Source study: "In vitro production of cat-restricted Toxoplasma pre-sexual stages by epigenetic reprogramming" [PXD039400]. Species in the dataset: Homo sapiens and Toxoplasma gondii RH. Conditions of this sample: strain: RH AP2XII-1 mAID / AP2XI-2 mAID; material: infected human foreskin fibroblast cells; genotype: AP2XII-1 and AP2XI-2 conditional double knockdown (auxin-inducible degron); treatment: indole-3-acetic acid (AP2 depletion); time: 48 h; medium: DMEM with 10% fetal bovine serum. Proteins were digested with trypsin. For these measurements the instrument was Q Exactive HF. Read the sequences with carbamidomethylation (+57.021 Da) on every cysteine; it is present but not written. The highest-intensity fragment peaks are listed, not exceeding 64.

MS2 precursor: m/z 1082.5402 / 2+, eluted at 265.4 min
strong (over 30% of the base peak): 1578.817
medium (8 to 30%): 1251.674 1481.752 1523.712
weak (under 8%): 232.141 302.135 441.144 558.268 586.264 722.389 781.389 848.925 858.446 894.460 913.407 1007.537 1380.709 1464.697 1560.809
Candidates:
#1 SVDFHPTEPFLLSALYDGR, 99%
Elemental formula: C100H146N24O30 | Mass error: +1.0 ppm | Intensity explained: 87% | Bonds covered: 10 of 18 | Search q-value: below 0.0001 | Taxon: Toxoplasma gondii
Fragment ions: y2 +GR = 232.141, y7 = 781.389, y8 +L = 894.460, y9 +L = 1007.537, y11 +PF = 1251.674, y12 +E = 1380.709, y13 +T = 1481.752, y14 +P = 1578.817, y15^2 +H = 858.446, b3 +SVD = 302.135, b5 +FH = 586.264, b8 +PTE = 913.407, y14-18 = 1560.809, a5 = 558.268